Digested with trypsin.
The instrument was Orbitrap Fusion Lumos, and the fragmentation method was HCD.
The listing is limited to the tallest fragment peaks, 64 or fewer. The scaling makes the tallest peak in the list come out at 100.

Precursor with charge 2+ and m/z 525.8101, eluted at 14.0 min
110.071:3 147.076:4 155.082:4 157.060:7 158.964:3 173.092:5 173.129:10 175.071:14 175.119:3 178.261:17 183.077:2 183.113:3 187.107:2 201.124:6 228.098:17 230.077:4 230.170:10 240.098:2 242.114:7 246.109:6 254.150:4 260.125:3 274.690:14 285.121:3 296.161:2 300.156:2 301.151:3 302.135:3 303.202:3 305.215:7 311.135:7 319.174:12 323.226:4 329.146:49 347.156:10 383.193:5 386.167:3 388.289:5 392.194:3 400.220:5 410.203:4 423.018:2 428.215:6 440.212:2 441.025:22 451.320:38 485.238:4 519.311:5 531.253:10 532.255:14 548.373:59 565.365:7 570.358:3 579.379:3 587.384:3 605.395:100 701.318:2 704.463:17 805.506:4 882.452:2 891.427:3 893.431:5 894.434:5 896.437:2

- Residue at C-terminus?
  Lysine (K).

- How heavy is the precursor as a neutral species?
  1049.606 Da, from (m/z − 1.00728) × 2.

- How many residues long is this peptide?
  Peptide length = 8 residues.

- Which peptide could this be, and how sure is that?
  SSATVGPK[TMTpro] (confidence 99%)

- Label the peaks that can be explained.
  451.320 y1; 548.373 y2; 605.395 y3; 704.463 y4; 805.506 y5; 175.071 b2; 246.109 b3; 347.156 b4; 587.384 y3-H2O; 157.060 b2-H2O; 228.098 b3-H2O; 329.146 b4-H2O; 428.215 b5-H2O; 485.238 b6-H2O; 147.076 a2; 155.082 internal-GP; 173.092 internal-AT; 173.129 internal-TV-CO; 183.113 internal-TV-H2O; 201.124 internal-TV; 242.114 internal-SAT-H2O; 254.150 internal-VGP; 260.125 internal-SAT; 305.215 intact tag